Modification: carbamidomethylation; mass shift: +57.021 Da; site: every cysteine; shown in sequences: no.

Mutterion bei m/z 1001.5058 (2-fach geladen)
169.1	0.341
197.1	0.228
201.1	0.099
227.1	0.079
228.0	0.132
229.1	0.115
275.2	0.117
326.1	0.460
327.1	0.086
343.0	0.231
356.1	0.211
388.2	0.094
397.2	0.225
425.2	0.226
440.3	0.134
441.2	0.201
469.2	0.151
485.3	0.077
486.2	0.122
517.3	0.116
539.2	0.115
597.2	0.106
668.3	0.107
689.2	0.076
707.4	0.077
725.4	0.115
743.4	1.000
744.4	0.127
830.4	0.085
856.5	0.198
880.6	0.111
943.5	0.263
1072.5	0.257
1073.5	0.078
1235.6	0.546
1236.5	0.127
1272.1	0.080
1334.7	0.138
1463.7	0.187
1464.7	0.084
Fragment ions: 275.2 y2 +QK | 388.2 y3 +L | 517.3 y4 +E | 743.4 y6 +PE | 856.5 y7 +L | 943.5 y8 +S | 1072.5 y9 +E | 1235.6 y10 +Y | 1334.7 y11 +V | 1463.7 y12 +E | 830.4 y14 2+ +PV | 228.0 b3 +GGL | 343.0 b4 +D | 440.3 b5 +P | 539.2 b6 +V | 668.3 b7 +E | 725.4 y6-H2O | 744.4 y6 isotope | 1073.5 y9 isotope | 1236.5 y10 isotope | 1464.7 y12 isotope
Shortlist:
1. GGLDPVEVYESLPEELQK 0.99
Precursor error: +1.4 ppm | Share of listed intensity explained: 58% | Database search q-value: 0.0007 | Precursor neutral mass: 2000.997 Da | Peptide ends: one end was not made by the enzyme

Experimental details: Proteolytic enzyme: trypsin. Tandem mass spectra were obtained by HCD. Fragments were measured at unit resolution, so match them within 0.5 m/z.